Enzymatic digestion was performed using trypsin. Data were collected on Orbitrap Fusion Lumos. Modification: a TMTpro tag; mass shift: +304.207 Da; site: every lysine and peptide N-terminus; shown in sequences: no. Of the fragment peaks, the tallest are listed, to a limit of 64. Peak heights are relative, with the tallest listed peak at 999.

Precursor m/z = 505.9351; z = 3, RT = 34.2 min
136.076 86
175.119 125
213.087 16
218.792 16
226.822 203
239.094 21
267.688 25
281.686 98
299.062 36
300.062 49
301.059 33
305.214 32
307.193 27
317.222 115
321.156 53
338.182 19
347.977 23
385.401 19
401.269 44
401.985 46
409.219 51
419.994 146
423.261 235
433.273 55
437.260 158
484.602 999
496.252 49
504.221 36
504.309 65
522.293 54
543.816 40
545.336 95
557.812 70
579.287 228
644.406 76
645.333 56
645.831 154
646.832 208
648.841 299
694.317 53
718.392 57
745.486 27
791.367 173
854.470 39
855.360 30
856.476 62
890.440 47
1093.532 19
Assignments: 175.12 -> y(1) +R, 338.18 -> y(2) +Y, 409.22 -> y(3) +A, 496.25 -> y(4) +S, 855.36 -> y(7) +PDM[Oxidation], 281.69 -> b(2)²⁺ +TR, 437.26 -> b(5)²⁺ +VPD, 321.16 -> y(2)-NH3, 579.29 -> y(5)-CH4SO, 694.32 -> y(6)-CH4SO, 791.37 -> y(7)-CH4SO, 890.44 -> y(8)-CH4SO, 545.34 -> b(2)-NH3, 644.41 -> b(3)-NH3, 856.48 -> b(5)-NH3, 484.60 -> prec-CH4SO³⁺, 136.08 -> imm. Y, 305.21 -> cleaved tag
Suggested sequence: TRVPDM[Oxidation]SAYR
Confidence: 0.99
Molecular formula: C58[13C]7H107N17[15N]2O20S
Theoretical neutral mass: 1514.7836 Da
Mass error: -0.1 ppm
Intensity explained: 52%
Bond coverage: 7 of 9
Precursor neutral mass: 1514.783 Da
Residues whose order the peaks leave open: T1-R2, P4-D5